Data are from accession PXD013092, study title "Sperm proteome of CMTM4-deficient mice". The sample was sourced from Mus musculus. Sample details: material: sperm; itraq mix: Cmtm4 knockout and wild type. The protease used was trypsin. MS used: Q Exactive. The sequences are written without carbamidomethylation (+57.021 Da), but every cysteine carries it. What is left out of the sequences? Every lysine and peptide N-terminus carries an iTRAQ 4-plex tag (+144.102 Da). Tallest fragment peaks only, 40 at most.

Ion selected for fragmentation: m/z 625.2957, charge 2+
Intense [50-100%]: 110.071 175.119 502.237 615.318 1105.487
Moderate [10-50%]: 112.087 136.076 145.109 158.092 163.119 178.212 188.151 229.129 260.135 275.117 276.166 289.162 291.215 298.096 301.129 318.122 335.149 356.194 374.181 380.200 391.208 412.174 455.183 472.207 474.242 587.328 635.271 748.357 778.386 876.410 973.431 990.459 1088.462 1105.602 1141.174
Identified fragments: {"110.071": "imm H", "112.087": "imm R-NH3", "136.076": "imm Y", "145.109": "intact tag", "158.092": "y1-NH3", "175.119": "y1", "260.135": "b1", "298.096": "int(HC)", "301.129": "int(YH)", "318.122": "y2-NH3", "335.149": "y2", "356.194": "int(NQL)", "374.181": "b2", "455.183": "y3-NH3", "472.207": "y3", "474.242": "a3", "502.237": "b3", "587.328": "a4", "615.318": "b4", "635.271": "y4", "748.357": "y5", "778.386": "b5", "876.410": "y6", "973.431": "y7-NH3", "990.459": "y7"}
What it could be:
  N[+0.9840]NQLYHCR (almost certain, 99%)
Mods: deamidation on N1; Chemical formula: C49[13C]3H80N17[15N]O16S; Calculated monoisotopic mass: 1248.5791 Da; Precursor mass error: -1.8 ppm; Explained intensity: 71%; Cleavages seen: 7 of 7; Residues the ladder does not order: none